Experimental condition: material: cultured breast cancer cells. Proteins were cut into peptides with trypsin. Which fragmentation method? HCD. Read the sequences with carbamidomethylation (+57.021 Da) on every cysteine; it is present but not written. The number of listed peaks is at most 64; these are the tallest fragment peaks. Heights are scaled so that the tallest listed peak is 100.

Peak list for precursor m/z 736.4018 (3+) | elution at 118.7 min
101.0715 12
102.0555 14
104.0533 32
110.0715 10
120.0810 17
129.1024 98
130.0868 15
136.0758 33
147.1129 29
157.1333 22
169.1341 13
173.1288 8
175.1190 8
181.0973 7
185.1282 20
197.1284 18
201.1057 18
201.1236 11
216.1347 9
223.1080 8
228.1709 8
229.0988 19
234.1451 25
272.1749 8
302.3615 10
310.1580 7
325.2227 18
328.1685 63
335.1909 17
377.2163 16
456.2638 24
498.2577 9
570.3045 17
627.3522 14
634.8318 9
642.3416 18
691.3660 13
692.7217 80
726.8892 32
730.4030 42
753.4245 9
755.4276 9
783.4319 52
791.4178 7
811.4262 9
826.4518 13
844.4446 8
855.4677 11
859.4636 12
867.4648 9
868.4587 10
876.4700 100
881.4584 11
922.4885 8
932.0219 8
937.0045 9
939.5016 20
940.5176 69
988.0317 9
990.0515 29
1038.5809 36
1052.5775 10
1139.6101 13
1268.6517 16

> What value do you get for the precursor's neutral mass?
2206.184 Da = 3 × (m/z − 1.00728).

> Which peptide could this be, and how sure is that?
MPVKWIAIESLADRVYTSK (prob. 99%)

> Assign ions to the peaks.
{"876.4700": "y15^2+", "129.1024": "y1-H2O", "692.7217": "y18^3+", "940.5176": "y16^2+", "328.1685": "b3", "783.4319": "y14^2+", "730.4030": "prec-H2O^3+", "1038.5809": "y18^2+", "136.0758": "Imm-Y", "104.0533": "Imm-M", "726.8892": "y13^2+", "147.1129": "y1", "990.0515": "y17^2+", "234.1451": "y2", "456.2638": "b4", "157.1333": "internal IA-CO", "185.1282": "internal IA", "939.5016": "y8", "229.0988": "b2", "325.2227": "internal PVK", "201.1057": "a2", "197.1284": "internal PV", "642.3416": "b5", "335.1909": "y3", "570.3045": "y10^2+", "377.2163": "y6^2+", "1268.6517": "y11", "130.0868": "y1-NH3", "627.3522": "y16^3+", "102.0555": "Imm-E", "826.4518": "b7", "1139.6101": "y10", "691.3660": "y12^2+", "169.1341": "internal PV-CO", "855.4677": "b15^2+", "201.1236": "internal SL", "868.4587": "y7", "1052.5775": "y9", "755.4276": "b6", "867.4648": "y15-H2O^2+", "753.4245": "y6", "498.2577": "y4", "937.0045": "b16^2+", "216.1347": "y2-H2O", "634.8318": "y11^2+", "173.1288": "internal SL-CO", "228.1709": "internal VK", "310.1580": "b3-H2O"}